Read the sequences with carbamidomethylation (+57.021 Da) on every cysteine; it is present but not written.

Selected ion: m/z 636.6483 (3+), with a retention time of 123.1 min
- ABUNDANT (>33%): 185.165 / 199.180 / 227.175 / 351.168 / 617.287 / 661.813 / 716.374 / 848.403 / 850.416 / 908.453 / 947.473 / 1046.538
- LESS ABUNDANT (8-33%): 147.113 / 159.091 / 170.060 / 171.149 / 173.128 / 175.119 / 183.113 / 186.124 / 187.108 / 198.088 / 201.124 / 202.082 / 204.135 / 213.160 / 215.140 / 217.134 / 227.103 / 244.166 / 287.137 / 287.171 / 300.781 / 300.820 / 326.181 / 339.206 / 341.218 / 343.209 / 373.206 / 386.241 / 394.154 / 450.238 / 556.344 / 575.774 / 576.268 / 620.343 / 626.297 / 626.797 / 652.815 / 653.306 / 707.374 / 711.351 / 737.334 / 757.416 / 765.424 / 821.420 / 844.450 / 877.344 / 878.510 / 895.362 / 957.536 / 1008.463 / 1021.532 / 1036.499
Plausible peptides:
1. LSYCGGGEALAIPFEPAR (90%)
Monoisotopic mass: 1906.9247 Da; Mass error: -0.9 ppm; Backbone bonds with an ion: 5 of 17; Measured neutral mass: 1906.923 Da; Order taken from the database: L1-S2, Y3-A9, L10-I12, P13-E15, P16-A17
Peak annotations:
mz,ion
173.128,a2
175.119,y1
183.113,b2-H2O
201.124,b2
326.181,y3-NH3
343.209,y3
716.374,y6
895.362,b9
Likely co-fragmented peptide: DRDHGGVLWNTAVVISNSGLVM(+15.99)GK/4 at m/z 636.08, with y1 147.113, y2 204.135, y3 351.168, y4 450.238, y6 620.343, y7 707.374, b7 737.334, y8 821.420, b8 850.416, y9 908.453, y10 1021.532, b9 1036.499

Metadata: organism=Rattus norvegicus. The sample: strain: Sprague-Dawley; material: liver; treatment: none (standard diet alone); dose: 0 mg/kg body weight; medium: standard diet; time: 12 weeks. The protein sample was treated with trypsin for digestion. Which instrument and fragmentation? Q Exactive and HCD.